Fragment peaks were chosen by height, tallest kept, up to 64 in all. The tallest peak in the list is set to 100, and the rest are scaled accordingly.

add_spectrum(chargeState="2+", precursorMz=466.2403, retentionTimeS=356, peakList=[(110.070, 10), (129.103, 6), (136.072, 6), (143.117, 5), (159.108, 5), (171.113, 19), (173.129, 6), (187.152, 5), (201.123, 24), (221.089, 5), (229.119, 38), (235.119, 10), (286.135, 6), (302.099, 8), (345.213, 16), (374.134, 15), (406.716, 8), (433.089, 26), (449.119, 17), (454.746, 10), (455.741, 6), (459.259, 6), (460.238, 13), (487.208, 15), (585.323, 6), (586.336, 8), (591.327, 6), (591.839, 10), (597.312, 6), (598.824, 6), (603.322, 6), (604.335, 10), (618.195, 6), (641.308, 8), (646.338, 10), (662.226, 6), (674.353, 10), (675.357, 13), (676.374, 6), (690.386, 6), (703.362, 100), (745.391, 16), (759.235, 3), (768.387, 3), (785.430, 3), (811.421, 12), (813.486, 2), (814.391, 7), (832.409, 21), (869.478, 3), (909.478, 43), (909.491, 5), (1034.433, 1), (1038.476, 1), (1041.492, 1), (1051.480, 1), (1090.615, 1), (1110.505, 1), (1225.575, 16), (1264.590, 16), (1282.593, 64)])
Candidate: VEGVSDPTK (prob. 99%)
Molecular formula: C39H66N10O16
Calculated monoisotopic mass: 930.4658 Da
Mass error: +0.2 ppm
Share of listed intensity explained: 33%
Measured neutral mass: 930.466 Da
Order taken from the database: V4-S5, P7-K9
Ion assignments: 703.362 = y7; 229.119 = b2; 201.123 = a2; 832.409 = y8; 345.213 = y3; 460.238 = y4; 646.338 = y6; 814.391 = y8-H2O; 286.135 = b3; 129.103 = y1-H2O

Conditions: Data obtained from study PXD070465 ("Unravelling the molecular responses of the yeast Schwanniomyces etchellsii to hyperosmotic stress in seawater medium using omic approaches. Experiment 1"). Conditions of this sample: organism: Schwanniomyces etchellsii; strain: CECT 11406; material: yeast cells. The proteins had been digested by trypsin. Source instrument: TripleTOF 6600+.